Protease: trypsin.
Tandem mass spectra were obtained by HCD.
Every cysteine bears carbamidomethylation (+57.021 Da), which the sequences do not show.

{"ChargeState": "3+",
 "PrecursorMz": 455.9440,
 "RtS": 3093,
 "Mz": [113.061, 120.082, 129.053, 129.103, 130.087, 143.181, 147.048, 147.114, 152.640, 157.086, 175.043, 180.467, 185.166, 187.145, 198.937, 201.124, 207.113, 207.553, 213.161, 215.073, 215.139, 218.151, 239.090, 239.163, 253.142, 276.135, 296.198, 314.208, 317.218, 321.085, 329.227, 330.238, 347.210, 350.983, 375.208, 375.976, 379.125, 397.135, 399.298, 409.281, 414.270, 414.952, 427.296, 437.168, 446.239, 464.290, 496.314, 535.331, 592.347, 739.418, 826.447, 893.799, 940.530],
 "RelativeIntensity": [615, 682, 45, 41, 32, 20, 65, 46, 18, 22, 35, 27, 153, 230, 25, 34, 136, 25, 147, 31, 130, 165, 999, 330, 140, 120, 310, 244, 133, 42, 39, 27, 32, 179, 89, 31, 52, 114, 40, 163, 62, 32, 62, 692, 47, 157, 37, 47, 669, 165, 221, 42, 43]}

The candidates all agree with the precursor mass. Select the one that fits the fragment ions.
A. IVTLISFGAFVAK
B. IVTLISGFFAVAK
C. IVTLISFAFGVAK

IVTLISFGAFVAK (A).

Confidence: 99%
Peak identities:
m/z 120.082: Imm-F
m/z 129.103: y1-H2O
m/z 130.087: y1-NH3
m/z 147.114: y1
m/z 185.166: a2
m/z 187.145: int(TL-CO)
m/z 201.124: y2-NH3
m/z 213.161: b2
m/z 215.139: int(TL)
m/z 218.151: y2
m/z 276.135: int(FGA)
m/z 296.198: b3-H2O
m/z 314.208: b3
m/z 317.218: y3
m/z 399.298: a4
m/z 409.281: b4-H2O
m/z 427.296: b4
m/z 464.290: y4
m/z 535.331: y5
m/z 592.347: y6
m/z 739.418: y7
m/z 826.447: y8